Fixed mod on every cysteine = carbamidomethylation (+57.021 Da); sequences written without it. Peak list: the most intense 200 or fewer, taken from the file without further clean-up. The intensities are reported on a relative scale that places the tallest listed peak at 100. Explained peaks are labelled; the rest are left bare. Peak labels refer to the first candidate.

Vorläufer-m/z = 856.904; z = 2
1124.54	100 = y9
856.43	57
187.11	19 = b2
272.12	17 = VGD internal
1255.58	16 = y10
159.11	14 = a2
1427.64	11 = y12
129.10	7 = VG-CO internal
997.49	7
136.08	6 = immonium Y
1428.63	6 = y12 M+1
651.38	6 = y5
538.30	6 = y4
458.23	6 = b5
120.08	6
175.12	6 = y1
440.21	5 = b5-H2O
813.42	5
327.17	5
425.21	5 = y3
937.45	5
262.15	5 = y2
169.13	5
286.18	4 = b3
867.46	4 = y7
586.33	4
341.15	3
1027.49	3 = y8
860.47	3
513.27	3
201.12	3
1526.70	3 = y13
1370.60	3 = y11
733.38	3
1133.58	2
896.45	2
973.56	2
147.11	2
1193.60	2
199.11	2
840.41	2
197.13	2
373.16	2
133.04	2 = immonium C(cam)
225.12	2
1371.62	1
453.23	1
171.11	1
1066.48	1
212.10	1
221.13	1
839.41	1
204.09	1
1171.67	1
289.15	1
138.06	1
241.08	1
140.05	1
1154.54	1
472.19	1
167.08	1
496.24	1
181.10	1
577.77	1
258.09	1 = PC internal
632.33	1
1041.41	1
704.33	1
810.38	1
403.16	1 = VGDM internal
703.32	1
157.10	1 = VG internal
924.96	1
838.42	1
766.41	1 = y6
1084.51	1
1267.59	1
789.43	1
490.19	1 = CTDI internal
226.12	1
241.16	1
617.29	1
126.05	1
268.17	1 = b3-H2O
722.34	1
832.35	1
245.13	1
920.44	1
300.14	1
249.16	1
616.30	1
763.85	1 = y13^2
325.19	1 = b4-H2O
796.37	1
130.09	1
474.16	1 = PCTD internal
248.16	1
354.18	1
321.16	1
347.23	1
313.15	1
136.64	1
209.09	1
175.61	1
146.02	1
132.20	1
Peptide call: SVVGDMPCTDILYSR
Estimated probability: 99%
Alternatives: n/a
Calculated monoisotopic mass: 1711.7909 Da; Intensity explained: 59%; Cleavages seen: 13 of 14; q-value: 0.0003; Protein's organism: Nematostella vectensis; Precursor neutral mass: 1711.793 Da

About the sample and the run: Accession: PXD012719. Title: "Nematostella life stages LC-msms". Source species: Nematostella vectensis. Enzymatic digestion was performed using trypsin. Acquired on Q Exactive. Note that fragments of known charge are reported as if singly charged.